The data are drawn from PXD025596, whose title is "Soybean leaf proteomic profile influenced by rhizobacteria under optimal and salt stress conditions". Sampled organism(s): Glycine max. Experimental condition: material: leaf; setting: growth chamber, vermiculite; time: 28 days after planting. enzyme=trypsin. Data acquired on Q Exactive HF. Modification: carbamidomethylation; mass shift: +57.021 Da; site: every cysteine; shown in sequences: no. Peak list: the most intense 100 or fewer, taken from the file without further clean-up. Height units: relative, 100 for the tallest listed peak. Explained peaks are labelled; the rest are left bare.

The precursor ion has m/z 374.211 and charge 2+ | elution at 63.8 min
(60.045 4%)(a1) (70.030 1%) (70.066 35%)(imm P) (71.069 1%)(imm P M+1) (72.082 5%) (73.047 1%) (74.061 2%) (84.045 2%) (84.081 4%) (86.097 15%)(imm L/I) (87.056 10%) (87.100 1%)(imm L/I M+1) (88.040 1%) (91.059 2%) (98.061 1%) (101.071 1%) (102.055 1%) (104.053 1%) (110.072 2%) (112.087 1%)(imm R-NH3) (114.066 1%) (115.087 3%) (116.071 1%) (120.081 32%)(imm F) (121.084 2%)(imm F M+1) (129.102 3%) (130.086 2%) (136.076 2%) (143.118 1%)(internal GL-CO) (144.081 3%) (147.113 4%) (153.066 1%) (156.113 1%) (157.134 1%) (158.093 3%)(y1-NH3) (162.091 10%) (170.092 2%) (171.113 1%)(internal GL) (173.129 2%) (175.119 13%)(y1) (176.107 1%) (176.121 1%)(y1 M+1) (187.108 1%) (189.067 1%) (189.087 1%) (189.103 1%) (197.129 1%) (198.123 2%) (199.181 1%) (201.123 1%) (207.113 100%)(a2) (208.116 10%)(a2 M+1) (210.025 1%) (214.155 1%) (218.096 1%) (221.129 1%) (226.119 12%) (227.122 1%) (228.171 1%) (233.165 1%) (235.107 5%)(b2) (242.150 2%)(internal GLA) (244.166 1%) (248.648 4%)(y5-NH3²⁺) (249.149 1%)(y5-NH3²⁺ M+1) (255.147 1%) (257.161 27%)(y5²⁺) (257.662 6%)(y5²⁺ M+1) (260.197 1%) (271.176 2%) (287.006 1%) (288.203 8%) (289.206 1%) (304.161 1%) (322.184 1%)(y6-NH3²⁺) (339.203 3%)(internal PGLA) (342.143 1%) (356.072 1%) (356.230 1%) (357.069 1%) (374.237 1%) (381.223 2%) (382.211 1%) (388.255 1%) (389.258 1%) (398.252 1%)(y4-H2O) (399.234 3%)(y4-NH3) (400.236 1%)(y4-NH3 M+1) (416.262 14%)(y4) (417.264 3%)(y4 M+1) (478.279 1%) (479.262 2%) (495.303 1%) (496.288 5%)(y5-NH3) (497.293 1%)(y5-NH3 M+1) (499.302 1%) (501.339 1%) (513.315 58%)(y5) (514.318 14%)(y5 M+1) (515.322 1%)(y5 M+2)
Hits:
#1 SFPGLAR	medium
#2 SFPGALR	very low
The order of two neighbouring residues is in doubt.
Measured neutral mass: 746.407 Da